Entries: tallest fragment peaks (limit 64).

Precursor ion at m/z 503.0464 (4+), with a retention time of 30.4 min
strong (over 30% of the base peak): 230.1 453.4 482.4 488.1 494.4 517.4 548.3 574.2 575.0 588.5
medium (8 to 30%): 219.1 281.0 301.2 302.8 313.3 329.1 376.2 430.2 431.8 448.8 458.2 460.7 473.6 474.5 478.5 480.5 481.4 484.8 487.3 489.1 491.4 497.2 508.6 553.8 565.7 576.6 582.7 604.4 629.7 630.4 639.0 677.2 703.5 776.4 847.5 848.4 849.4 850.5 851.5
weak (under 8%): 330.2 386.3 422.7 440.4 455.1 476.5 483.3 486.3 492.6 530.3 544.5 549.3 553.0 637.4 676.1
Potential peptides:
- VFK[TMT6plex]EENQK[TMT6plex]GDK[TMT6plex]	high, 99%
Modified residues: a TMT 6/10/11-plex tag on K3, a TMT 6/10/11-plex tag on K8 and a TMT 6/10/11-plex tag on K11 | Elemental formula: C81[13C]12H152N19[15N]3O26 | Bond coverage: 9 of 10 | Species: Homo sapiens
Peak assignments: 588.5 [y_9^3] | 574.2 [y_6^2] | 453.4 [y_4^2] | 488.1 [b_8^3] | 548.3 [y_3] | 517.4 [y_5^2] | 376.2 [y_1] | 639.0 [y_7^2] | 703.5 [y_8^2] | 491.4 [y_2] | 431.8 [b_5^2] | 219.1 [a_2] | 302.8 [b_3^2] | 604.4 [b_3] | 553.0 [b_7^2] | 549.3 [y_3 iso1] | 530.3 [y_3-H2O] | 492.6 [y_2 iso1]

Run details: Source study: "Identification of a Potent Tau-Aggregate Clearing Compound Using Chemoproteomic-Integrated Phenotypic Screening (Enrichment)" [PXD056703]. The sample was sourced from Homo sapiens. Sample conditions: strain: SH-SY5Y; material: cell lysate; extract: streptavidin enrichment of probe-labelled proteins. The peptides result from digestion with trypsin. Fragmentation: CID; instrument: Orbitrap Fusion Lumos. Low-resolution MS/MS; allow 0.5 m/z on fragment masses.